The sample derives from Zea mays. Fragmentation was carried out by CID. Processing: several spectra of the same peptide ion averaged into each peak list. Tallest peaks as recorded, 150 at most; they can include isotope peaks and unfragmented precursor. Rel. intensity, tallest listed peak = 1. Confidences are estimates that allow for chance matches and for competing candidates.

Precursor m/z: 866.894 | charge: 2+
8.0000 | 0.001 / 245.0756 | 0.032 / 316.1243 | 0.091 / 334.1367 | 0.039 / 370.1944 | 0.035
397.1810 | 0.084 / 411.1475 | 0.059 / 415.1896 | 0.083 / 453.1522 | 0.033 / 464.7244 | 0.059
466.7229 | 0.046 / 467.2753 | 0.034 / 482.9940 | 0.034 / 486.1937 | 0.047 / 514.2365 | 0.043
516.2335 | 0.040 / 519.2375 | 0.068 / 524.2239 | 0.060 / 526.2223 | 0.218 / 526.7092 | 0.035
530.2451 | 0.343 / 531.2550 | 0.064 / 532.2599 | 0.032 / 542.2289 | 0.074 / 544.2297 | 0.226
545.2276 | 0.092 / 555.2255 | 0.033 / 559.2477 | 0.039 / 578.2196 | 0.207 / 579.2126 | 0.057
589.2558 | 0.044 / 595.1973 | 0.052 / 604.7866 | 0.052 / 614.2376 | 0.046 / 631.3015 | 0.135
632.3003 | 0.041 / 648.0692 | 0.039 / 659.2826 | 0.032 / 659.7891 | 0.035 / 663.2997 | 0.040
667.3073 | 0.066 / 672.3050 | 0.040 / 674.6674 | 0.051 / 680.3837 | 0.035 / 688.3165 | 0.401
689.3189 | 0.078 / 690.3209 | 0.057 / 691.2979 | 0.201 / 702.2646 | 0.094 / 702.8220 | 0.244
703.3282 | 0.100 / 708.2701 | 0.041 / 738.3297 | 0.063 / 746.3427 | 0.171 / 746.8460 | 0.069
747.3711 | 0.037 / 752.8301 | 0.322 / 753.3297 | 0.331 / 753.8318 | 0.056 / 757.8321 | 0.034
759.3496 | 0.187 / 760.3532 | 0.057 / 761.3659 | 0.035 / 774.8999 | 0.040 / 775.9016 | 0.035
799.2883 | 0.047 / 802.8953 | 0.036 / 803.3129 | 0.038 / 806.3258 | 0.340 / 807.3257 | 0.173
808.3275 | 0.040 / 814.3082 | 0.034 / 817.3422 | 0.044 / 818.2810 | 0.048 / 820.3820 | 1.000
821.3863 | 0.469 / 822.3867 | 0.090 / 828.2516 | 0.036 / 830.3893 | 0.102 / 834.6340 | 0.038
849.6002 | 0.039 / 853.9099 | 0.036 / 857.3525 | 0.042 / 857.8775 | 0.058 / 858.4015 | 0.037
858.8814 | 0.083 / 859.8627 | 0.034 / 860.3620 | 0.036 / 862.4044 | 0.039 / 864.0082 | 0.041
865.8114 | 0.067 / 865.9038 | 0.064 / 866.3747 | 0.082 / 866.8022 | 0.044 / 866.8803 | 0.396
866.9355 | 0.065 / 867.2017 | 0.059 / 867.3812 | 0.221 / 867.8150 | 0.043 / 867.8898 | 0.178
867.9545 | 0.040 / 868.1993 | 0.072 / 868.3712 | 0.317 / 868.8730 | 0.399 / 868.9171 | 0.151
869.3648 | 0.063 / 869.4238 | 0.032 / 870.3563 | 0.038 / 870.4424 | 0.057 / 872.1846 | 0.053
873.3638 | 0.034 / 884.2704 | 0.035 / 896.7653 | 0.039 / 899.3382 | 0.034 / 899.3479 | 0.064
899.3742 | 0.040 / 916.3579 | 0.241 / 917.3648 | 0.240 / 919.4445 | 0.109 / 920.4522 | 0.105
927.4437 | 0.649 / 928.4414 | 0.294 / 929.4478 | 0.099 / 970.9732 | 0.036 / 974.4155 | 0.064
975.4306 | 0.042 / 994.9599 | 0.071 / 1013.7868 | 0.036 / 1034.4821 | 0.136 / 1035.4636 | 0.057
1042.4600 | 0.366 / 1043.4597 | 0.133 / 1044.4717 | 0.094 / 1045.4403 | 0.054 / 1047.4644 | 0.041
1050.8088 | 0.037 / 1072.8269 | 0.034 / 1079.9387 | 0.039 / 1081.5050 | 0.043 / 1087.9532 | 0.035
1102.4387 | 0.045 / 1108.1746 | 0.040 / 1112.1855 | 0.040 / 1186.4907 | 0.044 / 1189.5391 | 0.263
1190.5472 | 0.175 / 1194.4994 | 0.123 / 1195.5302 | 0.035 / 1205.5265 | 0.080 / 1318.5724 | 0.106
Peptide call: EVWEFDPAAGTPEER 0.99
Modifications: none | Chemical formula: C77H109N19O27 | Monoisotopic mass: 1731.7740 Da | Order taken from the database: E1-V2, P12-R15
Marked peaks: [(316.1243, "internal-WE"), (397.1810, "b3-H2O"), (415.1896, "b3"), (516.2335, "a4"), (526.2223, "b4-H2O"), (530.2451, "y4"), (531.2550, "y4 isotope"), (532.2599, "y4 2nd isotope"), (544.2297, "b4"), (545.2276, "b4 isotope"), (578.2196, "internal-WEFD"), (631.3015, "y5"), (632.3003, "y5 isotope"), (659.7891, "y12 2+"), (663.2997, "a5"), (688.3165, "y6"), (689.3189, "y6 isotope"), (690.3209, "y6 2nd isotope"), (691.2979, "b5"), (752.8301, "y13 2+"), (753.3297, "y13 2+ isotope"), (753.8318, "y13 2+ 2nd isotope"), (759.3496, "y7"), (760.3532, "y7 isotope"), (761.3659, "y7 2nd isotope"), (806.3258, "b6"), (807.3257, "b6 isotope"), (808.3275, "b6 2nd isotope"), (830.3893, "y8"), (857.8775, "p-H2O 2+"), (866.8803, "p 2+"), (867.3812, "p 2+ isotope"), (867.8898, "p 2+ 2nd isotope"), (927.4437, "y9"), (928.4414, "y9 isotope"), (929.4478, "y9 2nd isotope"), (974.4155, "b8"), (975.4306, "b8 isotope"), (1042.4600, "y10"), (1043.4597, "y10 isotope"), (1044.4717, "y10 2nd isotope"), (1045.4403, "b9"), (1189.5391, "y11"), (1190.5472, "y11 isotope"), (1318.5724, "y12")]